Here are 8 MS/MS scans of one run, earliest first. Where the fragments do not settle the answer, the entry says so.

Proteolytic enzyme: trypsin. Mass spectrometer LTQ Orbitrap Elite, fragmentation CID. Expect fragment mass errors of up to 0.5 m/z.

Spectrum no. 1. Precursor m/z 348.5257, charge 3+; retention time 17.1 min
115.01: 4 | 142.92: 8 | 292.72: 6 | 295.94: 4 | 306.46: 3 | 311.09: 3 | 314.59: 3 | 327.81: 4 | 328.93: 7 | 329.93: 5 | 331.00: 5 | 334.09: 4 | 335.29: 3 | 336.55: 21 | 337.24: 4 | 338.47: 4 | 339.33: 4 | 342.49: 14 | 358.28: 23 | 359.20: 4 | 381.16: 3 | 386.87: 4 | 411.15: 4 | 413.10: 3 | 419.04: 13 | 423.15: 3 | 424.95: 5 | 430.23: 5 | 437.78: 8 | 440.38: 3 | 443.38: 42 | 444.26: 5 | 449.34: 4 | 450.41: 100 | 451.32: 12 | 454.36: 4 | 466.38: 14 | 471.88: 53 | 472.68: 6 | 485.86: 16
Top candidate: TGK(ac)GGFK(ac)HK - 0.80; or other - 0.20
Observed mass: 1042.555 Da
Fragment annotation:
115.01: 4 (?) | 142.92: 8 (y2(2+)) | 292.72: 6 (?) | 295.94: 4 (?) | 306.46: 3 (?) | 311.09: 3 (?) | 314.59: 3 (?) | 327.81: 4 (?) | 328.93: 7 (?) | 329.93: 5 (?) | 331.00: 5 (?) | 334.09: 4 (?) | 335.29: 3 (?) | 336.55: 21 (?) | 337.24: 4 (?) | 338.47: 4 (?) | 339.33: 4 (?) | 342.49: 14 (?) | 358.28: 23 (y6(2+)) | 359.20: 4 (?) | 381.16: 3 (?) | 386.87: 4 (?) | 411.15: 4 (?) | 413.10: 3 (?) | 419.04: 13 (?) | 423.15: 3 (?) | 424.95: 5 (?) | 430.23: 5 (?) | 437.78: 8 (?) | 440.38: 3 (?) | 443.38: 42 (y7(2+) or b5) | 444.26: 5 (?) | 449.34: 4 (?) | 450.41: 100 (?) | 451.32: 12 (?) | 454.36: 4 (y3) | 466.38: 14 (?) | 471.88: 53 (y8(2+)) | 472.68: 6 (?) | 485.86: 16 (?)

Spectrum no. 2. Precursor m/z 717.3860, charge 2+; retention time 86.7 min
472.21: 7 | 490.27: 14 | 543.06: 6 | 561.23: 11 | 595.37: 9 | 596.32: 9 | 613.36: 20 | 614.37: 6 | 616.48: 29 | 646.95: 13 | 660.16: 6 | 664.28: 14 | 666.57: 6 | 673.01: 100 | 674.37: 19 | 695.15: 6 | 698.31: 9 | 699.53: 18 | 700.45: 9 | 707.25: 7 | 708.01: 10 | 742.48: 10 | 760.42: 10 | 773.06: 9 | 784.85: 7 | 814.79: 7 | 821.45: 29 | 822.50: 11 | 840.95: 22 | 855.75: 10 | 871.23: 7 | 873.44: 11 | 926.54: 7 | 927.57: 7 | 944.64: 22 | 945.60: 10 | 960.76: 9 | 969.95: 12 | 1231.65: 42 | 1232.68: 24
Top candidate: LGTGANVFLASAELA - 0.90
PTMs: none
Theoretical neutral mass: 1432.7562 Da
Matched intensity: 45%
Cleavages seen: 5 of 14
Observed mass: 1432.757 Da
Peptide ends: one end was not made by the enzyme
Fragment annotation:
472.21: 7 (y5-18) | 490.27: 14 (y5) | 543.06: 6 (?) | 561.23: 11 (y6) | 595.37: 9 (b7-18) | 596.32: 9 (?) | 613.36: 20 (b7) | 614.37: 6 (b7 M+1) | 616.48: 29 (?) | 646.95: 13 (?) | 660.16: 6 (?) | 664.28: 14 (?) | 666.57: 6 (?) | 673.01: 100 (?) | 674.37: 19 (y7) | 695.15: 6 (?) | 698.31: 9 (?) | 699.53: 18 (?) | 700.45: 9 (?) | 707.25: 7 (?) | 708.01: 10 (?) | 742.48: 10 (b8-18) | 760.42: 10 (b8) | 773.06: 9 (?) | 784.85: 7 (?) | 814.79: 7 (?) | 821.45: 29 (y8) | 822.50: 11 (y8 M+1) | 840.95: 22 (?) | 855.75: 10 (?) | 871.23: 7 (?) | 873.44: 11 (b9) | 926.54: 7 (b10-18) | 927.57: 7 (b10-17) | 944.64: 22 (b10) | 945.60: 10 (b10 M+1) | 960.76: 9 (?) | 969.95: 12 (?) | 1231.65: 42 (b13) | 1232.68: 24 (b13 M+1)

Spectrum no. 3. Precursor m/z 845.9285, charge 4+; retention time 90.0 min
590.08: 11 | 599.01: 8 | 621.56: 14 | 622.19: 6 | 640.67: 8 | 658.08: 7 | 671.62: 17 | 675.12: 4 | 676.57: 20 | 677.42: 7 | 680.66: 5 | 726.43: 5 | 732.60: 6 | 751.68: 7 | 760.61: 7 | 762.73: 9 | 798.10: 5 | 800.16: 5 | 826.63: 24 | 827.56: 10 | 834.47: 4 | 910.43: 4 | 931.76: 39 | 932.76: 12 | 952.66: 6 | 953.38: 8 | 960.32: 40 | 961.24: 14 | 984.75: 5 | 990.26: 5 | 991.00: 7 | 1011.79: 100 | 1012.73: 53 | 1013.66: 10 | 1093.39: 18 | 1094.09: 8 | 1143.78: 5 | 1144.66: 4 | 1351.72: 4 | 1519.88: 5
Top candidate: LGELLEALKQTYCGPIGAEYMHITSTEEKR - 0.90
PTMs: none
Theoretical neutral mass: 3379.6792 Da
Matched intensity: 60%
Cleavages seen: 10 of 29
Observed mass: 3379.685 Da
Fragment annotation:
590.08: 11 (b11-18(2+)) | 599.01: 8 (b11(2+)) | 621.56: 14 (y16(3+)) | 622.19: 6 (?) | 640.67: 8 (?) | 658.08: 7 (?) | 671.62: 17 (b12-18(2+)) | 675.12: 4 (?) | 676.57: 20 (?) | 677.42: 7 (?) | 680.66: 5 (b12(2+)) | 726.43: 5 (b7) | 732.60: 6 (?) | 751.68: 7 (?) | 760.61: 7 (b14(2+)) | 762.73: 9 (y20(3+) or y12(2+)) | 798.10: 5 (y13(2+)) | 800.16: 5 (?) | 826.63: 24 (y14(2+)) | 827.56: 10 (?) | 834.47: 4 (?) | 910.43: 4 (?) | 931.76: 39 (y16(2+)) | 932.76: 12 (?) | 952.66: 6 (y25(3+)) | 953.38: 8 (?) | 960.32: 40 (y17(2+)) | 961.24: 14 (?) | 984.75: 5 (?) | 990.26: 5 (y26(3+)) | 991.00: 7 (?) | 1011.79: 100 (y18(2+)) | 1012.73: 53 (?) | 1013.66: 10 (?) | 1093.39: 18 (y19(2+)) | 1094.09: 8 (?) | 1143.78: 5 (y20(2+)) | 1144.66: 4 (?) | 1351.72: 4 (?) | 1519.88: 5 (b14)

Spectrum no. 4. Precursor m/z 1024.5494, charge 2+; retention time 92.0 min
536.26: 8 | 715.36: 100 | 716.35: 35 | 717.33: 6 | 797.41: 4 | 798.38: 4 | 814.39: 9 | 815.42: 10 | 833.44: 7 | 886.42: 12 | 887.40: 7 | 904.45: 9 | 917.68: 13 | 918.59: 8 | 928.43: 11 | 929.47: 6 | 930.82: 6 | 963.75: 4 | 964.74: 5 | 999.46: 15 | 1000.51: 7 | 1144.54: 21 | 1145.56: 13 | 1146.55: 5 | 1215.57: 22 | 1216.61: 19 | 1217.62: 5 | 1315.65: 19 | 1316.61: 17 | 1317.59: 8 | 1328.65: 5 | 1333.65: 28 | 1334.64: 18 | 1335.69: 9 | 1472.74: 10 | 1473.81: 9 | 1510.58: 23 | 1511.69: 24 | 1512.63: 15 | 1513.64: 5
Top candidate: ELGYLGSLAICNVPGSSLVR - 0.90
PTMs: none
Theoretical neutral mass: 2047.0772 Da
Matched intensity: 68%
Cleavages seen: 7 of 19
Observed mass: 2047.084 Da
Fragment annotation:
536.26: 8 (?) | 715.36: 100 (y7) | 716.35: 35 (y7 M+1) | 717.33: 6 (?) | 797.41: 4 (y8-17) | 798.38: 4 (?) | 814.39: 9 (y8) | 815.42: 10 (b8-18) | 833.44: 7 (b8) | 886.42: 12 (b9-18) | 887.40: 7 (?) | 904.45: 9 (b9) | 917.68: 13 (?) | 918.59: 8 (?) | 928.43: 11 (y9) | 929.47: 6 (y9 M+1) | 930.82: 6 (?) | 963.75: 4 (?) | 964.74: 5 (?) | 999.46: 15 (b10-18) | 1000.51: 7 (?) | 1144.54: 21 (y11) | 1145.56: 13 (y11 M+1) | 1146.55: 5 (?) | 1215.57: 22 (y12) | 1216.61: 19 (y12 M+1) | 1217.62: 5 (?) | 1315.65: 19 (b13-18) | 1316.61: 17 (?) | 1317.59: 8 (?) | 1328.65: 5 (y13) | 1333.65: 28 (b13) | 1334.64: 18 (b13 M+1) | 1335.69: 9 (?) | 1472.74: 10 (y15) | 1473.81: 9 (y15 M+1) | 1510.58: 23 (?) | 1511.69: 24 (?) | 1512.63: 15 (?) | 1513.64: 5 (?)

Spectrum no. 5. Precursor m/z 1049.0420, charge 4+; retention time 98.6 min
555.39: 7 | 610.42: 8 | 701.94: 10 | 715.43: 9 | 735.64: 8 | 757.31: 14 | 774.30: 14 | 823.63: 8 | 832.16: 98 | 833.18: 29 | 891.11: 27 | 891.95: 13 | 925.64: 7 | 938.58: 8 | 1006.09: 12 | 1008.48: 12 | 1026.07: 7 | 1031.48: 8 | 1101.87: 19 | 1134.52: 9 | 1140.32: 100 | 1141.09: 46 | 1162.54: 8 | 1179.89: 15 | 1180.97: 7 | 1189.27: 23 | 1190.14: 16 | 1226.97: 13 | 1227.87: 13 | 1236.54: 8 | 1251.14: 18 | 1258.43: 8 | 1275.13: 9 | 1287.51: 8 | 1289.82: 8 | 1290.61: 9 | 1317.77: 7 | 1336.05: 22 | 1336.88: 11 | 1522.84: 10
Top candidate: AGIEAANFPFC(cam)TIEPNTGVVPMPDPRLDQLAEIVKPQR isolated at M+2 - 0.80; or other - 0.20
Observed mass: 4192.139 Da (M+2 peak)
Fragment annotation:
555.39: 7 (?) | 610.42: 8 (y5-17 or b7-17) | 701.94: 10 (?) | 715.43: 9 (?) | 735.64: 8 (?) | 757.31: 14 (b8-17) | 774.30: 14 (b8) | 823.63: 8 (?) | 832.16: 98 (y14(2+)) | 833.18: 29 (?) | 891.11: 27 (y24(3+)) | 891.95: 13 (?) | 925.64: 7 (?) | 938.58: 8 (?) | 1006.09: 12 (?) | 1008.48: 12 (?) | 1026.07: 7 (?) | 1031.48: 8 (?) | 1101.87: 19 (y19(2+)) | 1134.52: 9 (?) | 1140.32: 100 (y30(3+)) | 1141.09: 46 (?) | 1162.54: 8 (?) | 1179.89: 15 (y21(2+)) | 1180.97: 7 (?) | 1189.27: 23 (y31(3+)) | 1190.14: 16 (?) | 1226.97: 13 (y32(3+)) | 1227.87: 13 (?) | 1236.54: 8 (?) | 1251.14: 18 (?) | 1258.43: 8 (?) | 1275.13: 9 (?) | 1287.51: 8 (y23(2+)) | 1289.82: 8 (?) | 1290.61: 9 (?) | 1317.77: 7 (y35(3+)) | 1336.05: 22 (y24(2+)) | 1336.88: 11 (?) | 1522.84: 10 (?)

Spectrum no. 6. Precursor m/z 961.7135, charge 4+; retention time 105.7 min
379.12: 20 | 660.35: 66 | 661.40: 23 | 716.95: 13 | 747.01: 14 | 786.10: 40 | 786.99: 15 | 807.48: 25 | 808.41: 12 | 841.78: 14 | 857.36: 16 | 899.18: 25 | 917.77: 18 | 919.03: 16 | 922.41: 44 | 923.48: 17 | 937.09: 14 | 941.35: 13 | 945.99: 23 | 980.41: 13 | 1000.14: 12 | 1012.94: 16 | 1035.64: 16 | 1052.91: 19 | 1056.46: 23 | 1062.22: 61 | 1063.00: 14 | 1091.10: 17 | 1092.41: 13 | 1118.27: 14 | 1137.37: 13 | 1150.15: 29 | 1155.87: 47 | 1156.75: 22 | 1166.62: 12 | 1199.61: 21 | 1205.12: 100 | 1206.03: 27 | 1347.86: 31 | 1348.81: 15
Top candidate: LTKGQEHALENYWPVM(ox)GVEFSEDMLDFPALFGR isolated at M+1 - 0.70; or LTKGQEHALENYWPVMGVEFSEDM(ox)LDFPALFGR isolated at M+1 - 0.15
Observed mass: 3842.825 Da (M+1 peak)
Fragment annotation under the best match:
379.12: 20 (y3) | 660.35: 66 (y6) | 661.40: 23 (y6 M+1) | 716.95: 13 (?) | 747.01: 14 (?) | 786.10: 40 (b13(2+)) | 786.99: 15 (?) | 807.48: 25 (y7) | 808.41: 12 (y7 M+1) | 841.78: 14 (?) | 857.36: 16 (?) | 899.18: 25 (?) | 917.77: 18 (?) | 919.03: 16 (?) | 922.41: 44 (y8) | 923.48: 17 (y8 M+1) | 937.09: 14 (y16(2+)) | 941.35: 13 (?) | 945.99: 23 (?) | 980.41: 13 (?) | 1000.14: 12 (?) | 1012.94: 16 (b26(3+)) | 1035.64: 16 (y9 or b18(2+)) | 1052.91: 19 (?) | 1056.46: 23 (?) | 1062.22: 61 (b27(3+)) | 1063.00: 14 (?) | 1091.10: 17 (b19-18(2+)) | 1092.41: 13 (?) | 1118.27: 14 (?) | 1137.37: 13 (y20(2+)) | 1150.15: 29 (?) | 1155.87: 47 (b30(3+)) | 1156.75: 22 (?) | 1166.62: 12 (y10) | 1199.61: 21 (?) | 1205.12: 100 (?) | 1206.03: 27 (?) | 1347.86: 31 (?) | 1348.81: 15 (?)

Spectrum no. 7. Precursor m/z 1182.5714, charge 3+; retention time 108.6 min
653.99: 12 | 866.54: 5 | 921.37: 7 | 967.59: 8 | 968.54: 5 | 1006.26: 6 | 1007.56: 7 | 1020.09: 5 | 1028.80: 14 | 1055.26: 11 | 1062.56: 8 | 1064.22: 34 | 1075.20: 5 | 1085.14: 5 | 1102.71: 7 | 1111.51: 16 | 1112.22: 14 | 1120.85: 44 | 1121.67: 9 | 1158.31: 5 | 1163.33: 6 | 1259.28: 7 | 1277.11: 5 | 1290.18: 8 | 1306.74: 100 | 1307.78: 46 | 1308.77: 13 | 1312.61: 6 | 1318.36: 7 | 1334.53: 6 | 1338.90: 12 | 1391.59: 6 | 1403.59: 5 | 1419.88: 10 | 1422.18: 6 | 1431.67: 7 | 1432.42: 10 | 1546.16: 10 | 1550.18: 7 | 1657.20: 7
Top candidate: ATAVLDIGCGEGYYTHAFADALPEITTFGLDVSK - 0.90
PTMs: none
Theoretical neutral mass: 3544.7072 Da
Matched intensity: 68%
Cleavages seen: 9 of 33
Observed mass: 3544.692 Da
Fragment annotation:
653.99: 12 (y12(2+)) | 866.54: 5 (y8) | 921.37: 7 (?) | 967.59: 8 (y9) | 968.54: 5 (y9 M+1) | 1006.26: 6 (?) | 1007.56: 7 (y19-18(2+)) | 1020.09: 5 (?) | 1028.80: 14 (b20(2+)) | 1055.26: 11 (b21-18(2+)) | 1062.56: 8 (?) | 1064.22: 34 (b21(2+)) | 1075.20: 5 (?) | 1085.14: 5 (?) | 1102.71: 7 (?) | 1111.51: 16 (b22-18(2+)) | 1112.22: 14 (?) | 1120.85: 44 (b22(2+)) | 1121.67: 9 (?) | 1158.31: 5 (?) | 1163.33: 6 (?) | 1259.28: 7 (?) | 1277.11: 5 (?) | 1290.18: 8 (b25(2+)) | 1306.74: 100 (y12) | 1307.78: 46 (y12 M+1) | 1308.77: 13 (?) | 1312.61: 6 (?) | 1318.36: 7 (?) | 1334.53: 6 (?) | 1338.90: 12 (?) | 1391.59: 6 (?) | 1403.59: 5 (y26(2+)) | 1419.88: 10 (y13) | 1422.18: 6 (?) | 1431.67: 7 (y27(2+)) | 1432.42: 10 (?) | 1546.16: 10 (y29(2+)) | 1550.18: 7 (?) | 1657.20: 7 (b32(2+))

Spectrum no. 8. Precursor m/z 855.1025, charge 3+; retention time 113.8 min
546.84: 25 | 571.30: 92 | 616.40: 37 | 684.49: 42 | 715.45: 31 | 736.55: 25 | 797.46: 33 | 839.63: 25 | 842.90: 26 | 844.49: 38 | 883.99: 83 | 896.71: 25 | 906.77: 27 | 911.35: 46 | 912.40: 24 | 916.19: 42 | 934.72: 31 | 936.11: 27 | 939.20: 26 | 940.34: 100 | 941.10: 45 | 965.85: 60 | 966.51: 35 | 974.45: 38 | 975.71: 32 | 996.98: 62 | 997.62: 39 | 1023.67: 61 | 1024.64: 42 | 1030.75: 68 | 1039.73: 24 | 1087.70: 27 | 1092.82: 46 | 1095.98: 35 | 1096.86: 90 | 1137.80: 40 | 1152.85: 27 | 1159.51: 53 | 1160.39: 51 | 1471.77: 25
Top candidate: ALEDMGFYCVDNLPVVLLPDLAR - 0.90
PTMs: none
Theoretical neutral mass: 2562.2862 Da
Matched intensity: 38%
Cleavages seen: 7 of 22
Observed mass: 2562.286 Da
Fragment annotation:
546.84: 25 (y10(2+)) | 571.30: 92 (y5) | 616.40: 37 (?) | 684.49: 42 (y6) | 715.45: 31 (?) | 736.55: 25 (b13(2+)) | 797.46: 33 (y7) | 839.63: 25 (?) | 842.90: 26 (?) | 844.49: 38 (?) | 883.99: 83 (b16(2+)) | 896.71: 25 (y8) | 906.77: 27 (?) | 911.35: 46 (?) | 912.40: 24 (?) | 916.19: 42 (?) | 934.72: 31 (?) | 936.11: 27 (?) | 939.20: 26 (?) | 940.34: 100 (b17(2+)) | 941.10: 45 (?) | 965.85: 60 (?) | 966.51: 35 (?) | 974.45: 38 (y17(2+)) | 975.71: 32 (?) | 996.98: 62 (b18(2+)) | 997.62: 39 (?) | 1023.67: 61 (?) | 1024.64: 42 (?) | 1030.75: 68 (?) | 1039.73: 24 (?) | 1087.70: 27 (?) | 1092.82: 46 (y10) | 1095.98: 35 (?) | 1096.86: 90 (?) | 1137.80: 40 (?) | 1152.85: 27 (?) | 1159.51: 53 (b21(2+)) | 1160.39: 51 (?) | 1471.77: 25 (b13)